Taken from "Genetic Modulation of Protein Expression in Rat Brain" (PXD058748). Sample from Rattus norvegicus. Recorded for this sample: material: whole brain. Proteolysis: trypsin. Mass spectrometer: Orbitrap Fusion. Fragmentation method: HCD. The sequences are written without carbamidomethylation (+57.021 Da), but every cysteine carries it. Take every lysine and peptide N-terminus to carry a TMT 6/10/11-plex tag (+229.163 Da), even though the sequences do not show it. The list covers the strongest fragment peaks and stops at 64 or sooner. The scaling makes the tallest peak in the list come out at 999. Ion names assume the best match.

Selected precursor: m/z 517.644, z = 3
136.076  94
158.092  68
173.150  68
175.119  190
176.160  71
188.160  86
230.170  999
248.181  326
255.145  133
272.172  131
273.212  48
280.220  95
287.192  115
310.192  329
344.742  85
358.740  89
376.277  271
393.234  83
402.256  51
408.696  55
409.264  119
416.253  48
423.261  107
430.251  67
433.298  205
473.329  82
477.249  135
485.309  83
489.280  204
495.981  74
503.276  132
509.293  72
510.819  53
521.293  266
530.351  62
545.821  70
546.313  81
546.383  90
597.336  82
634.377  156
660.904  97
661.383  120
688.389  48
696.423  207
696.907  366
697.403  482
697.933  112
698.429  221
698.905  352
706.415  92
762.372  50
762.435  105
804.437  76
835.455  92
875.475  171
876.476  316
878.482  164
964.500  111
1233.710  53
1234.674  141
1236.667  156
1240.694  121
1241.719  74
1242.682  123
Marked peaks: whole tag 230.170, b2^2+ 358.740, y1 376.277, b3^2+ 423.261, y2 433.298, b4^2+ 503.276, y3 546.383, y4 706.415, y5 835.455, y6 964.500
Interpretation: KEECLGK
Confidence: 90%
Elemental formula: C59[13C]12H122N13[15N]3O19S
Protein match: Golgin subfamily A member 1 (Golga1, A6JEW1)
Residues: 191-197
Residues the ladder does not order: none